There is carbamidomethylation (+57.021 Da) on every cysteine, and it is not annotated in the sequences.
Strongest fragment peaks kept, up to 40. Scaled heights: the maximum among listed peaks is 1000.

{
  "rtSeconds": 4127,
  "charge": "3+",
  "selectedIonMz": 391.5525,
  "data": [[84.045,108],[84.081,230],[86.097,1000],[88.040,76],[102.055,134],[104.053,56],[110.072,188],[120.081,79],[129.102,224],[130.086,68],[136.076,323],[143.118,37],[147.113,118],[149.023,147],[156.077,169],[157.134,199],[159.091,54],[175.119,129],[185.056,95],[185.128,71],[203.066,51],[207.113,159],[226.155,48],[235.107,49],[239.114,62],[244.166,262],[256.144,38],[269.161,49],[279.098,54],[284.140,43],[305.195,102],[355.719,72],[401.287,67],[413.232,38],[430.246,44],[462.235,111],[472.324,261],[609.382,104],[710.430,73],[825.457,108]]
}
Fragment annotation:
y1	175.119
y3	401.287
y4	472.324
y5	609.382
y5++	305.195
y6	710.430
y6++	355.719
y7	825.457
y7++	413.232
b2	185.128
a2	157.134
internal AY-CO	207.113
internal AY	235.107
internal TH	239.114
internal YD	279.098
immonium L/I	86.097
immonium D	88.040
immonium H	110.072
immonium Y	136.076
Sequence: LAYDTHAIIR - confident, 99%
Modifications: none; Monoisotopic mass: 1171.6350 Da; Mass error: +0.6 ppm; Share of listed intensity explained: 59%; Cleavages seen: 7 of 9

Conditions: This one is from Glycine max. Sample details: material: leaf; setting: growth chamber, vermiculite; time: 28 days after planting. Proteins were subjected to digestion with trypsin. Data were collected on Q Exactive HF.